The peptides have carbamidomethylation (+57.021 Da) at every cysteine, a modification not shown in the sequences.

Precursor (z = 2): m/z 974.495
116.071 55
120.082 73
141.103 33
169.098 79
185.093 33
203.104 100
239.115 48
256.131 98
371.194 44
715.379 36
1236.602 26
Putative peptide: THYSLITSFGELDLPASP (very likely)
Modifications: none | Chemical formula: C89H134N20O29 | Intensity explained: 100%
Fragment assignments: 203.104 y2; 256.131 y3-H2O; 169.098 int(PA); 120.082 imm(F); 116.071 y1; 239.115 b2; 371.194 y4; 715.379 b6; 141.103 int(PA-CO); 185.093 y2-H2O; 1236.602 b11

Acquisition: The sample under study is from Equus caballus. Experimental condition: material: synovial fluid; extract: ProteoMiner depleted. Proteins were digested with trypsin. The peptides were measured on Q Exactive.